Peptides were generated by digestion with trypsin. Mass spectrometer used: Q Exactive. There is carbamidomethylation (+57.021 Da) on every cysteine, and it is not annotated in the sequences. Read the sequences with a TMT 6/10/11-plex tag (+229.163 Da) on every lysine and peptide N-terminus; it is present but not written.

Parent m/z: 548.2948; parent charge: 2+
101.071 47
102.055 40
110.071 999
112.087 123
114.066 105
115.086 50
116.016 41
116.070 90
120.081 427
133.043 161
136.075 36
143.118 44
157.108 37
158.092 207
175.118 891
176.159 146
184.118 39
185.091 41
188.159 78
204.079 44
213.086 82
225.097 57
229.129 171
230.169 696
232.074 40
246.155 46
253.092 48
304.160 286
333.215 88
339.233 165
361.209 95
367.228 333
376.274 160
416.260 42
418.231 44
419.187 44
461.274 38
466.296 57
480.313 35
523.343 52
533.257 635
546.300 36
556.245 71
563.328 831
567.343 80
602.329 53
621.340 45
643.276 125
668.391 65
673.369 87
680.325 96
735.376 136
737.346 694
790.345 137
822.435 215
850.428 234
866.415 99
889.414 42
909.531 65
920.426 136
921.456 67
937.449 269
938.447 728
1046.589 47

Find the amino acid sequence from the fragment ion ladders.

The precursor has m/z 548.2948 and charge 2+, which gives a neutral mass of 1094.575 Da.

The y ladder begins at 19.018 (water plus a proton) and is read from the C-terminus:
y1 175.118: +156.100 = R
y2 246.155: +71.037 = A
y4 416.260: +170.105 = a gap (could be A + V, or G + L/I, in either order)
y5 563.328: +147.068 = F
y7 735.376: +172.048 = a gap (could be D + G, in either order)
Gap between the last y ion and the whole peptide (MH+): 360.21 = M with the terminal +229.16

b series, N-terminal residue first, counted from a proton (1.007):
b1 361.209: +360.202 = M with the terminal +229.16
b2 418.231: +57.022 = G
b3 533.257: +115.026 = D
b4 680.325: +147.068 = F
b5 737.346: +57.021 = G
b6 850.428: +113.082 = L/I
The whole peptide (MH+ - H2O) lies 227.14 above the last b ion, matching a gap (could be A + R, or L/I + N, or Q + V, in either order)

We match the spectrum to MGDFGIAR, calculated mass 1094.575 Da. The masses do not tell L from I, so that choice is not read from the ladders.

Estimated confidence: confident, 99%
Fragment annotation:
* 175.118 = y1+
* 246.155 = y2+
* 416.260 = y4+
* 563.328 = y5+
* 735.376 = y7+
* 361.209 = b1+
* 418.231 = b2+
* 533.257 = b3+
* 680.325 = b4+
* 737.346 = b5+
* 850.428 = b6+
* 157.108 = y1-H2O+
* 158.092 = y1-NH3+
* 229.129 = y2-NH3+
* 546.300 = y5-NH3+
* 333.215 = a1+
* 822.435 = a6+
* 112.087 = imm(R-NH3)
* 120.081 = imm(F)
* 230.169 = intact tag